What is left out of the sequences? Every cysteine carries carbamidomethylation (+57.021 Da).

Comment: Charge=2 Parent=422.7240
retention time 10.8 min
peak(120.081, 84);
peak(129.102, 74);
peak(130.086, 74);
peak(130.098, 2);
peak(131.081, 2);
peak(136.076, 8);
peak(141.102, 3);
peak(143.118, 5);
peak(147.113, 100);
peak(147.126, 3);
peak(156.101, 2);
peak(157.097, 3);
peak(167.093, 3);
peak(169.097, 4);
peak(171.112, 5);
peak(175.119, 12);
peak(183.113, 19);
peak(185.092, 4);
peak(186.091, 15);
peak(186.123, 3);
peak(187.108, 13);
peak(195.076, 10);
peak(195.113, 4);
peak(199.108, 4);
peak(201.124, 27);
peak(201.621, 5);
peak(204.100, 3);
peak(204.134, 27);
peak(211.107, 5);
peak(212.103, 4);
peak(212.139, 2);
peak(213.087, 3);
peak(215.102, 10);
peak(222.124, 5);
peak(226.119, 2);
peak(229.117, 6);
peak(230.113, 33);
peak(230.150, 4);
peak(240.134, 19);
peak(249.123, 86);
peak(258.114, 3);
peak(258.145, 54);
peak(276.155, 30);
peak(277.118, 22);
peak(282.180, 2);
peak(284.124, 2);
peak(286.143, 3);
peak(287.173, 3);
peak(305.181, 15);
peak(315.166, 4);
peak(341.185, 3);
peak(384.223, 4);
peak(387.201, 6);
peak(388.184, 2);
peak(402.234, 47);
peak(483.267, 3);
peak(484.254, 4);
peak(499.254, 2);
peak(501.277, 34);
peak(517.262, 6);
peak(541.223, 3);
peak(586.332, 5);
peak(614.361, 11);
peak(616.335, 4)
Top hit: unidentified
Precursor neutral mass: 843.433 Da

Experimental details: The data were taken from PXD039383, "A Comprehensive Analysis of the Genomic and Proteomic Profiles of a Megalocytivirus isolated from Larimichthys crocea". The biological material was derived from Megalocytivirus sp. The sample: strain: FD201807; material: supernatant of virus-infected cells; genome: OQ475017. The peptides result from digestion with trypsin. Fragment spectra were generated by HCD and measured on Q Exactive HF.